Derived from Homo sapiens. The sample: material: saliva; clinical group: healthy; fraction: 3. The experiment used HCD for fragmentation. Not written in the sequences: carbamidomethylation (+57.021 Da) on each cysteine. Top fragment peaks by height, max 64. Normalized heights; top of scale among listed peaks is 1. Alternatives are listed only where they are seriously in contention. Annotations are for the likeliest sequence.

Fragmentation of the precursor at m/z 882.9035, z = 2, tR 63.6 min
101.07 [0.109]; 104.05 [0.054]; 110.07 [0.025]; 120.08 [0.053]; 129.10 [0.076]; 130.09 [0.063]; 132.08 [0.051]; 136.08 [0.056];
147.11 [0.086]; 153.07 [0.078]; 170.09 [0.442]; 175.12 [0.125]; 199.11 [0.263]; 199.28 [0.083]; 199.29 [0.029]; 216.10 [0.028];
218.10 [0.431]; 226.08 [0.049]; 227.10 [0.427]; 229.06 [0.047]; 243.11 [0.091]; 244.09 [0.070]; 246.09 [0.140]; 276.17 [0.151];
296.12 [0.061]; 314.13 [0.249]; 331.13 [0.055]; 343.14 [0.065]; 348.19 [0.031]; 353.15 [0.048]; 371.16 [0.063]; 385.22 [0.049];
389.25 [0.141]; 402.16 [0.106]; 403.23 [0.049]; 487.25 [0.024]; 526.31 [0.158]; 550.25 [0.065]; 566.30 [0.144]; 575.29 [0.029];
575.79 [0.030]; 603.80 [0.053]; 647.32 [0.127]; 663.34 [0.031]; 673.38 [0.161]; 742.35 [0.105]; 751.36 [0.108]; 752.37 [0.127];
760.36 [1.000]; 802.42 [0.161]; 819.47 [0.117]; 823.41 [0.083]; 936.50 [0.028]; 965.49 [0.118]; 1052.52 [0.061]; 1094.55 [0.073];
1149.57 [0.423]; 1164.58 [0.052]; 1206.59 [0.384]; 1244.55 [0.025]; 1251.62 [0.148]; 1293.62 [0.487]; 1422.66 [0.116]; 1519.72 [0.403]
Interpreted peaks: 760.36 is y13 2+, 1293.62 is y11, 218.10 is a2, 227.10 is internal PE, 1149.57 is y9, 1519.72 is y13, 1206.59 is y10, 199.11 is internal PE-CO, 314.13 is internal PES, 802.42 is y6, 673.38 is y5, 526.31 is y4, 276.17 is y2, 389.25 is y3, 246.09 is b2, 647.32 is y11 2+, 175.12 is y1, 965.49 is y7, 1422.66 is y12, 751.36 is y13-H2O 2+, 343.14 is b3, 371.16 is internal PESG, 296.12 is internal PES-H2O, 1052.52 is y8, 136.08 is immonium Y, 104.05 is immonium M, 603.80 is y10 2+, 120.08 is immonium F, 229.06 is b2-NH3, 575.79 is y9 2+ 13C, 575.29 is y9 2+, 110.07 is immonium H
Possible identities:
- NMPESGPSYEFHLTR	99%
Mods: none
Molecular formula: C77H113N21O25S
Organism: Homo sapiens
Observed mass: 1763.792 Da
Order taken from the database: N1-M2